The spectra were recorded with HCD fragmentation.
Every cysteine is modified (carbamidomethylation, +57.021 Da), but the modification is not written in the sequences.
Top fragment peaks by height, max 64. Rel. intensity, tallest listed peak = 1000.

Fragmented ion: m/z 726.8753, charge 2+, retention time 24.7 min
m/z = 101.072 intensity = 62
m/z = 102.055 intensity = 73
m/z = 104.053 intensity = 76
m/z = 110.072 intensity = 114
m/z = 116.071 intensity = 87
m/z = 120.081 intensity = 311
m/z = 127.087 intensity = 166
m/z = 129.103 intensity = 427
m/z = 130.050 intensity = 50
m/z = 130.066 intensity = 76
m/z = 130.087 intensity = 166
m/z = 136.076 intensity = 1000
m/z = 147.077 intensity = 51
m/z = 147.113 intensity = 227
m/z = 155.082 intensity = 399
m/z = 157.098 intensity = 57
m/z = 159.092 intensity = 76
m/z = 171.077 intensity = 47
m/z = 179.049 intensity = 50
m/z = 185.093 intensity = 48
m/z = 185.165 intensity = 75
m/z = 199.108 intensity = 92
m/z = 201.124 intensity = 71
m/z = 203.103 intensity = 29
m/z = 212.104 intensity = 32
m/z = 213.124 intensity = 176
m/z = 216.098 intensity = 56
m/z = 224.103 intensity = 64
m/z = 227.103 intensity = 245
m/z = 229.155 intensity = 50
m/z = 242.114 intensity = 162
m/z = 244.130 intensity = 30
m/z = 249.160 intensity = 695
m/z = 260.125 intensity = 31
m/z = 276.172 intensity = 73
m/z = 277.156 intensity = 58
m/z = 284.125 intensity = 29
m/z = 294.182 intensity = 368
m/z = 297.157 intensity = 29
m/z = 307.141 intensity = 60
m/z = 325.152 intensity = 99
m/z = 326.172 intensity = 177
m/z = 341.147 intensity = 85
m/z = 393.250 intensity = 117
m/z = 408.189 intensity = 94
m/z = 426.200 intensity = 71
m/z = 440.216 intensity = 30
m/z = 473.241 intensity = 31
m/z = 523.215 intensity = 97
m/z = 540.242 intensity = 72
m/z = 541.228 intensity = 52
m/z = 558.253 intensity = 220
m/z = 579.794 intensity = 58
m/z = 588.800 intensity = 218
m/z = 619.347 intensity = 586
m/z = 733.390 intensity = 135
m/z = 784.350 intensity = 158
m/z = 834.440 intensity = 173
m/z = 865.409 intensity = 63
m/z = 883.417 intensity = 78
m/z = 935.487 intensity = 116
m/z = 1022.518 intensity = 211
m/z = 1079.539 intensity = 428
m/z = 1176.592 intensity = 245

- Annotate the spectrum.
  y1 147.113
y2 294.182
y3 393.250
y5 619.347
y6 733.390
y7 834.440
y8 935.487
y9 1022.518
y10 1079.539
y11 1176.592
y11^2+ 588.800
b2 277.156
y1-18 129.103
y1-17 130.087
y2-18 276.172
y11-18^2+ 579.794
a2 249.160
internal PG-28 127.087
internal PG 155.082
internal TT-18 185.093
internal PE-28 199.108
internal TT 203.103
internal NP 212.104
internal TN 216.098
internal PGS-18 224.103
internal PE 227.103
internal PGS 242.114
internal PEV 326.172
internal NPE 341.147
internal NPEV 440.216
internal PEVF 473.241
internal PGSTTN 558.253
E immonium 102.055
F immonium 120.081
Y immonium 136.076

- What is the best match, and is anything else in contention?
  {"YIPGSTTNPEVFK": "very strong"}

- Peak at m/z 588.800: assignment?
  What appears at m/z 588.800 is y11^2+, namely the last 11 residues (PGSTTNPEVFK), charge 2+.

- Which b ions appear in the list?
  b2.

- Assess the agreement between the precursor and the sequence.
  The deviation from the calculated m/z of 726.8721 is +4.4 ppm.

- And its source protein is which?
  CUB domain-containing protein 1 (CDCP1, Q9H5V8), residues 284 to 296.